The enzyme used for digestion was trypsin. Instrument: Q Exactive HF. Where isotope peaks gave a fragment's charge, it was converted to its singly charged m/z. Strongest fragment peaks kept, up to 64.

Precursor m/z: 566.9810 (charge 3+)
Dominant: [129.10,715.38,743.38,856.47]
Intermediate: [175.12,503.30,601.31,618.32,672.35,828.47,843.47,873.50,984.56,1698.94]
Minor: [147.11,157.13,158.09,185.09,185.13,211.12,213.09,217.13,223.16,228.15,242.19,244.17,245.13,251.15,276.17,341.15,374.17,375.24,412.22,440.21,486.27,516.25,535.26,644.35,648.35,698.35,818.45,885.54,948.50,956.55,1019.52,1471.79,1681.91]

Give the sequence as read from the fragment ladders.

The neutral mass calculated from the precursor m/z 566.9810 and charge 3+ is 1697.921 Da.

y series, read from the C-terminus, starting from water plus a proton (19.018):
y1 175.12: +156.10 = R
y2 276.17: +101.05 = T
y3 375.24: +99.07 = V
y4 503.30: +128.06 = Q
y5 618.32: +115.02 = D
y6 715.38: +97.06 = P
y7 843.47: +128.09 = K
y8 956.55: +113.08 = L/I
y(n) 1471.79: +515.24 = a gap that this step does not resolve
From the last y ion to the intact peptide (MH+): 227.14 = a gap that fits A + R, or L/I + N, or Q + V (order open)

b ladder as read from the N-terminus, with a proton (1.007) as the base:
b2 228.15: +227.14 = a gap that fits A + R, or L/I + N, or Q + V (order open)
b(n) 601.31: +373.16 = a gap that this step does not resolve
b(n) 672.35: +71.04 = A
b(n) 743.38: +71.03 = A
b(n) 856.47: +113.09 = L/I
b(n) 984.56: +128.09 = K

Combined: [gap 227.14][gap 373.16]AALKPDQVTR. These steps give only the mass of each gap. Any L could be I.

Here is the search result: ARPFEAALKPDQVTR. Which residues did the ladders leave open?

AR weighs 227.138, for the gap of 227.14.
PFE weighs 373.164, for the gap of 373.16.
Calculated mass 1697.921 Da; observed 1697.921 Da.

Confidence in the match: almost certain, 99%
Labelled peaks:
157.13: int AL-CO
158.09: y_1-NH3
175.12: y_1
185.09: int PD-CO
185.13: int AL
211.12: b_2-NH3
213.09: int PD
217.13: int PF-CO
228.15: b_2
242.19: int LK
245.13: int PF
276.17: y_2
341.15: int PDQ
374.17: int PFE
375.24: y_3
440.21: int PDQV
486.27: y_4-NH3
503.30: y_4
516.25: int PFEAA
601.31: b_5
618.32: y_5
644.35: a_6
672.35: b_6
698.35: y_6-NH3
715.38: y_6
743.38: b_7
828.47: a_8
843.47: y_7
856.47: b_8
956.55: y_8
984.56: b_9
1471.79: y_13
1698.94: prec